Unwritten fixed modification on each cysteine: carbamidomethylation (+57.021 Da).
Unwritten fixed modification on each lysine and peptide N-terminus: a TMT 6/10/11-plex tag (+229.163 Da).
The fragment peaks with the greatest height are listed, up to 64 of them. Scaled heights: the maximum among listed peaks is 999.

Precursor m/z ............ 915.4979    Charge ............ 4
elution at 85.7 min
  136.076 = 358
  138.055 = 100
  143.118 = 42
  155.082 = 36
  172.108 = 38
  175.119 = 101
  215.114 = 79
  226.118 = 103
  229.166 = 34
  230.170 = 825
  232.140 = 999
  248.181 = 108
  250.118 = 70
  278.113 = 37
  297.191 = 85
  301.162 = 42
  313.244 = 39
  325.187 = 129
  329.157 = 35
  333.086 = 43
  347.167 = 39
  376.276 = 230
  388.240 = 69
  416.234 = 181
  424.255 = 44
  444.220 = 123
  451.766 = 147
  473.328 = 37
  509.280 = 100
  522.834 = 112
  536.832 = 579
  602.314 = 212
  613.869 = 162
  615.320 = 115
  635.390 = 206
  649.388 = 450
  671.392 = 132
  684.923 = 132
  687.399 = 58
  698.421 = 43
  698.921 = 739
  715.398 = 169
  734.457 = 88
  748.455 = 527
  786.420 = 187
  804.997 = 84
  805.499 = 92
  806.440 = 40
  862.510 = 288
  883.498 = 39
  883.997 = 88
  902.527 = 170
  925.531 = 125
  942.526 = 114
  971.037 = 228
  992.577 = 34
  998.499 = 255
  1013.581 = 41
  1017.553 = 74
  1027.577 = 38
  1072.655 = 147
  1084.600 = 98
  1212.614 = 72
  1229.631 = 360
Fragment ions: y1 (175.119), y2 (232.140), y3 (347.167), y4 (444.220), y6 (902.527), y6++ (451.766), y7 (1017.553), y7++ (509.280), y9 (1229.631), y9++ (615.320), b2 (416.234), b3 (602.314), b4 (715.398), b5 (1072.655), b5++ (536.832), b7++ (613.869), b8++ (649.388), b9++ (698.921), b10++ (748.455), b11++ (804.997), b12++ (862.510), b13++ (942.526), b14++ (971.037), b15++ (1027.577), b16++ (1084.600), y2-NH3 (215.114), y3-H2O (329.157), y9-NH3 (1212.614), a2 (388.240), a4 (687.399), internal PG (155.082), internal PGA (226.118), internal NY-CO (250.118), internal NY (278.113), internal PGAV (325.187), internal DCG (333.086), internal PGAVV (424.255), internal DTKP (671.392), internal PDDTK (786.420), immonium Y (136.076), tag ion (230.170), b11++ isotope (805.499)
Best match: GEWIKPGAVVIDCGINYVPDDTKPN[Deamidated]GR
Certainty: 0.99
Molecular formula: C155[13C]12H263N38[15N]3O48S
Protein's organism: Mus musculus
Neutral mass: 3657.962 Da

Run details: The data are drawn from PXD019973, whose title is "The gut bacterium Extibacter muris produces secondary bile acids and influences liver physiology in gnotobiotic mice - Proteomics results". Sampled organism(s): Mus musculus. Sample details: material: liver. For digestion, trypsin was used. Instrument: Q Exactive HF.